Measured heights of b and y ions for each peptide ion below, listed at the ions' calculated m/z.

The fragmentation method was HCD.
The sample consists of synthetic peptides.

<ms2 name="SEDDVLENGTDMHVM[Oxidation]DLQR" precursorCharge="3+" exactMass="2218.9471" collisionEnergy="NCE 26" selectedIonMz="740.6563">
<ms2>
  <p mz="175.119" intensity="3" ann="y1"/>
  <p mz="217.082" intensity="23" ann="b2"/>
  <p mz="303.178" intensity="1" ann="y2"/>
  <p mz="332.109" intensity="10" ann="b3"/>
  <p mz="416.262" intensity="5" ann="y3"/>
  <p mz="447.136" intensity="23" ann="b4"/>
  <p mz="457.729" intensity="1" ann="y7^2"/>
  <p mz="523.250" intensity="4" ann="y8^2"/>
  <p mz="531.289" intensity="2" ann="y4"/>
  <p mz="546.204" intensity="19" ann="b5"/>
  <p mz="580.763" intensity="2" ann="y9^2"/>
  <p mz="631.287" intensity="7" ann="y10^2"/>
  <p mz="659.288" intensity="6" ann="b6"/>
  <p mz="659.798" intensity="16" ann="y11^2"/>
  <p mz="678.324" intensity="4" ann="y5"/>
  <p mz="716.819" intensity="39" ann="y12^2"/>
  <p mz="777.392" intensity="5" ann="y6"/>
  <p mz="781.340" intensity="54" ann="y13^2"/>
  <p mz="788.331" intensity="3" ann="b7"/>
  <p mz="837.882" intensity="100" ann="y14^2"/>
  <p mz="887.417" intensity="14" ann="y15^2"/>
  <p mz="914.451" intensity="5" ann="y7"/>
  <p mz="944.930" intensity="11" ann="y16^2"/>
  <p mz="1002.443" intensity="34" ann="y17^2"/>
  <p mz="1045.492" intensity="4" ann="y8"/>
</ms2>
</ms2>

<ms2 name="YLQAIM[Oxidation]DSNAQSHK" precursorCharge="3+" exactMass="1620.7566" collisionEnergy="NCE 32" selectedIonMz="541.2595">
<ms2>
  <p mz="147.113" intensity="20" ann="y1"/>
  <p mz="277.155" intensity="82" ann="b2"/>
  <p mz="284.172" intensity="40" ann="y2"/>
  <p mz="285.653" intensity="4" ann="y5^2"/>
  <p mz="371.204" intensity="58" ann="y3"/>
  <p mz="386.191" intensity="17" ann="y7^2"/>
  <p mz="405.213" intensity="34" ann="b3"/>
  <p mz="443.704" intensity="10" ann="y8^2"/>
  <p mz="476.250" intensity="27" ann="b4"/>
  <p mz="499.262" intensity="29" ann="y4"/>
  <p mz="517.222" intensity="91" ann="y9^2"/>
  <p mz="570.299" intensity="58" ann="y5"/>
  <p mz="573.764" intensity="56" ann="y10^2"/>
  <p mz="589.334" intensity="14" ann="b5"/>
  <p mz="609.283" intensity="63" ann="y11^2"/>
  <p mz="673.312" intensity="37" ann="y12^2"/>
  <p mz="684.342" intensity="51" ann="y6"/>
  <p mz="729.854" intensity="19" ann="y13^2"/>
  <p mz="771.374" intensity="66" ann="y7"/>
  <p mz="886.401" intensity="100" ann="y8"/>
  <p mz="1033.437" intensity="64" ann="y9"/>
  <p mz="1146.521" intensity="20" ann="y10"/>
  <p mz="1217.558" intensity="13" ann="y11"/>
</ms2>
</ms2>

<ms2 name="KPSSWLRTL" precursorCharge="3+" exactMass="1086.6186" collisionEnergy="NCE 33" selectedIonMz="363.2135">
<ms2>
  <p mz="132.102" intensity="7" ann="y1"/>
  <p mz="157.097" intensity="4" ann="b3^2"/>
  <p mz="226.155" intensity="15" ann="b2"/>
  <p mz="233.150" intensity="8" ann="y2"/>
  <p mz="313.187" intensity="9" ann="b3"/>
  <p mz="389.251" intensity="74" ann="y3"/>
  <p mz="400.219" intensity="10" ann="b4"/>
  <p mz="502.335" intensity="100" ann="y4"/>
  <p mz="586.298" intensity="10" ann="b5"/>
  <p mz="688.414" intensity="7" ann="y5"/>
</ms2>
</ms2>

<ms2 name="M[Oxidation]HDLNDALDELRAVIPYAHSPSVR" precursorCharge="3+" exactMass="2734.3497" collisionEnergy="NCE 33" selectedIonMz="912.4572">
<ms2>
  <p mz="175.119" intensity="23" ann="y1"/>
  <p mz="257.110" intensity="13" ann="b4^2"/>
  <p mz="285.102" intensity="52" ann="b2"/>
  <p mz="400.129" intensity="33" ann="b3"/>
  <p mz="458.272" intensity="7" ann="y4"/>
  <p mz="507.262" intensity="15" ann="y9^2"/>
  <p mz="513.213" intensity="11" ann="b4"/>
  <p mz="545.304" intensity="9" ann="y5"/>
  <p mz="682.363" intensity="10" ann="y6"/>
  <p mz="783.449" intensity="36" ann="y14^2"/>
  <p mz="805.386" intensity="14" ann="b14^2"/>
  <p mz="847.970" intensity="50" ann="y15^2"/>
  <p mz="905.484" intensity="17" ann="y16^2"/>
  <p mz="962.026" intensity="9" ann="y17^2"/>
  <p mz="997.545" intensity="49" ann="y18^2"/>
  <p mz="1013.516" intensity="56" ann="y9"/>
  <p mz="1055.058" intensity="28" ann="y19^2"/>
  <p mz="1112.079" intensity="56" ann="y20^2"/>
  <p mz="1126.600" intensity="14" ann="y10"/>
  <p mz="1168.621" intensity="46" ann="y21^2"/>
  <p mz="1226.135" intensity="100" ann="y22^2"/>
  <p mz="1296.706" intensity="8" ann="y12"/>
</ms2>
</ms2>

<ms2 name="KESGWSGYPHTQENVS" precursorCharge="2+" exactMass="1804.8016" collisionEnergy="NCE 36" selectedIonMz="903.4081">
<ms2>
  <p mz="106.050" intensity="5" ann="y1"/>
  <p mz="205.118" intensity="14" ann="y2"/>
  <p mz="258.145" intensity="51" ann="b2"/>
  <p mz="319.161" intensity="6" ann="y3"/>
  <p mz="345.177" intensity="33" ann="b3"/>
  <p mz="402.198" intensity="20" ann="b4"/>
  <p mz="565.257" intensity="39" ann="b10^2"/>
  <p mz="576.262" intensity="10" ann="y5"/>
  <p mz="588.278" intensity="29" ann="b5"/>
  <p mz="615.781" intensity="30" ann="b11^2"/>
  <p mz="675.310" intensity="26" ann="b6"/>
  <p mz="679.810" intensity="40" ann="b12^2"/>
  <p mz="732.331" intensity="19" ann="b7"/>
  <p mz="801.353" intensity="91" ann="b14^2"/>
  <p mz="814.369" intensity="26" ann="y7"/>
  <p mz="850.887" intensity="33" ann="b15^2"/>
  <p mz="895.394" intensity="100" ann="b8"/>
  <p mz="911.422" intensity="88" ann="y8"/>
  <p mz="992.447" intensity="16" ann="b9"/>
  <p mz="1074.485" intensity="8" ann="y9"/>
  <p mz="1129.506" intensity="35" ann="b10"/>
  <p mz="1131.506" intensity="12" ann="y10"/>
  <p mz="1218.539" intensity="18" ann="y11"/>
  <p mz="1230.554" intensity="23" ann="b11"/>
  <p mz="1358.612" intensity="11" ann="b12"/>
</ms2>
</ms2>

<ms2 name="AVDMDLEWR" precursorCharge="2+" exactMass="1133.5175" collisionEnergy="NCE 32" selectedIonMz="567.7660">
<ms2>
  <p mz="171.113" intensity="24" ann="b2"/>
  <p mz="175.119" intensity="7" ann="y1"/>
  <p mz="286.140" intensity="23" ann="b3"/>
  <p mz="361.198" intensity="19" ann="y2"/>
  <p mz="490.241" intensity="8" ann="y3"/>
  <p mz="603.325" intensity="21" ann="y4"/>
  <p mz="718.352" intensity="28" ann="y5"/>
  <p mz="849.392" intensity="24" ann="y6"/>
  <p mz="964.419" intensity="100" ann="y7"/>
  <p mz="1063.488" intensity="2" ann="y8"/>
</ms2>
</ms2>

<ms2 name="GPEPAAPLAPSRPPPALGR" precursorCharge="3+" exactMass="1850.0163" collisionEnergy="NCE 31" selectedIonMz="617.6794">
<ms2>
  <p mz="155.081" intensity="14" ann="b2"/>
  <p mz="175.119" intensity="1" ann="y1"/>
  <p mz="284.124" intensity="10" ann="b3"/>
  <p mz="381.177" intensity="1" ann="b4"/>
  <p mz="452.214" intensity="1" ann="b5"/>
  <p mz="524.307" intensity="4" ann="y10^2"/>
  <p mz="559.825" intensity="4" ann="y11^2"/>
  <p mz="610.367" intensity="1" ann="y6"/>
  <p mz="616.367" intensity="2" ann="y12^2"/>
  <p mz="664.893" intensity="55" ann="y13^2"/>
  <p mz="700.412" intensity="18" ann="y14^2"/>
  <p mz="707.420" intensity="3" ann="y7"/>
  <p mz="735.931" intensity="15" ann="y15^2"/>
  <p mz="784.457" intensity="100" ann="y16^2"/>
  <p mz="810.449" intensity="1" ann="b17^2"/>
  <p mz="848.978" intensity="11" ann="y17^2"/>
</ms2>
</ms2>

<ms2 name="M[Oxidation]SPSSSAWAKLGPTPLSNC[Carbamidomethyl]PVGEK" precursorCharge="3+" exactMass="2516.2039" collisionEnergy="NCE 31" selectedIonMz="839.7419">
<ms2>
  <p mz="147.113" intensity="16" ann="y1"/>
  <p mz="235.075" intensity="100" ann="b2"/>
  <p mz="332.127" intensity="8" ann="b3"/>
  <p mz="333.177" intensity="31" ann="y3"/>
  <p mz="419.159" intensity="8" ann="b4"/>
  <p mz="529.298" intensity="42" ann="y5"/>
  <p mz="550.774" intensity="49" ann="y10^2"/>
  <p mz="649.824" intensity="7" ann="y12^2"/>
  <p mz="678.335" intensity="8" ann="y13^2"/>
  <p mz="689.329" intensity="17" ann="y6"/>
  <p mz="734.877" intensity="5" ann="y14^2"/>
  <p mz="798.924" intensity="25" ann="y15^2"/>
  <p mz="803.372" intensity="14" ann="y7"/>
  <p mz="834.443" intensity="31" ann="y16^2"/>
  <p mz="850.340" intensity="4" ann="b8"/>
  <p mz="890.404" intensity="43" ann="y8"/>
  <p mz="921.377" intensity="7" ann="b9"/>
  <p mz="927.483" intensity="33" ann="y17^2"/>
  <p mz="963.001" intensity="23" ann="y18^2"/>
  <p mz="1003.488" intensity="16" ann="y9"/>
  <p mz="1006.517" intensity="18" ann="y19^2"/>
  <p mz="1050.033" intensity="19" ann="y20^2"/>
  <p mz="1093.549" intensity="23" ann="y21^2"/>
  <p mz="1100.541" intensity="85" ann="y10"/>
  <p mz="1142.076" intensity="71" ann="y22^2"/>
  <p mz="1185.592" intensity="13" ann="y23^2"/>
  <p mz="1201.588" intensity="9" ann="y11"/>
  <p mz="1298.641" intensity="31" ann="y12"/>
  <p mz="1355.662" intensity="67" ann="y13"/>
  <p mz="1468.746" intensity="25" ann="y14"/>
  <p mz="1596.841" intensity="8" ann="y15"/>
  <p mz="1667.879" intensity="7" ann="y16"/>
</ms2>
</ms2>

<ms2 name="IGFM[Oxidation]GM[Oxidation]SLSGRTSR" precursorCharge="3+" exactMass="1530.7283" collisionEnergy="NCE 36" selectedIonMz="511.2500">
<ms2>
  <p mz="171.113" intensity="23" ann="b2"/>
  <p mz="175.119" intensity="36" ann="y1"/>
  <p mz="262.151" intensity="4" ann="y2"/>
  <p mz="288.664" intensity="3" ann="y5^2"/>
  <p mz="318.181" intensity="17" ann="b3"/>
  <p mz="332.180" intensity="10" ann="y6^2"/>
  <p mz="363.199" intensity="17" ann="y3"/>
  <p mz="388.722" intensity="12" ann="y7^2"/>
  <p mz="432.238" intensity="37" ann="y8^2"/>
  <p mz="505.756" intensity="10" ann="y9^2"/>
  <p mz="534.267" intensity="100" ann="y10^2"/>
  <p mz="607.784" intensity="45" ann="y11^2"/>
  <p mz="681.319" intensity="4" ann="y12^2"/>
  <p mz="709.829" intensity="45" ann="y13^2"/>
  <p mz="863.469" intensity="4" ann="y8"/>
</ms2>
</ms2>

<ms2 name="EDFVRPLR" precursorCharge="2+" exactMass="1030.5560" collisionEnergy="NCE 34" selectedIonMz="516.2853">
<ms2>
  <p mz="175.119" intensity="29" ann="y1"/>
  <p mz="245.077" intensity="14" ann="b2"/>
  <p mz="271.182" intensity="3" ann="y4^2"/>
  <p mz="288.203" intensity="3" ann="y2"/>
  <p mz="320.716" intensity="3" ann="y5^2"/>
  <p mz="385.256" intensity="30" ann="y3"/>
  <p mz="392.145" intensity="6" ann="b3"/>
  <p mz="394.250" intensity="100" ann="y6^2"/>
  <p mz="451.764" intensity="21" ann="y7^2"/>
  <p mz="491.214" intensity="1" ann="b4"/>
  <p mz="541.357" intensity="2" ann="y4"/>
  <p mz="640.425" intensity="1" ann="y5"/>
  <p mz="647.315" intensity="7" ann="b5"/>
  <p mz="744.367" intensity="1" ann="b6"/>
  <p mz="787.494" intensity="1" ann="y6"/>
  <p mz="857.452" intensity="8" ann="b7"/>
</ms2>
</ms2>

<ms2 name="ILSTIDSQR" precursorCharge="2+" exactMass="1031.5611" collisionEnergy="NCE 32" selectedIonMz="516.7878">
<ms2>
  <p mz="175.119" intensity="4" ann="y1"/>
  <p mz="227.175" intensity="19" ann="b2"/>
  <p mz="303.178" intensity="1" ann="y2"/>
  <p mz="309.664" intensity="1" ann="y5^2"/>
  <p mz="314.207" intensity="2" ann="b3"/>
  <p mz="360.188" intensity="1" ann="y6^2"/>
  <p mz="390.210" intensity="15" ann="y3"/>
  <p mz="403.704" intensity="1" ann="y7^2"/>
  <p mz="415.255" intensity="1" ann="b4"/>
  <p mz="460.246" intensity="1" ann="y8^2"/>
  <p mz="505.237" intensity="15" ann="y4"/>
  <p mz="618.321" intensity="12" ann="y5"/>
  <p mz="719.368" intensity="13" ann="y6"/>
  <p mz="806.400" intensity="100" ann="y7"/>
  <p mz="919.484" intensity="14" ann="y8"/>
</ms2>
</ms2>

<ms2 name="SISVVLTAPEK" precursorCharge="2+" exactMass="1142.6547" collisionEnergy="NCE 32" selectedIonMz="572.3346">
<ms2>
  <p mz="147.113" intensity="5" ann="y1"/>
  <p mz="201.123" intensity="46" ann="b2"/>
  <p mz="276.155" intensity="2" ann="y2"/>
  <p mz="288.155" intensity="18" ann="b3"/>
  <p mz="373.208" intensity="70" ann="y3"/>
  <p mz="379.226" intensity="1" ann="y7^2"/>
  <p mz="387.224" intensity="6" ann="b4"/>
  <p mz="444.245" intensity="26" ann="y4"/>
  <p mz="472.277" intensity="1" ann="y9^2"/>
  <p mz="486.292" intensity="3" ann="b5"/>
  <p mz="545.293" intensity="32" ann="y5"/>
  <p mz="658.377" intensity="48" ann="y6"/>
  <p mz="757.445" intensity="65" ann="y7"/>
  <p mz="856.514" intensity="17" ann="y8"/>
  <p mz="943.546" intensity="100" ann="y9"/>
</ms2>
</ms2>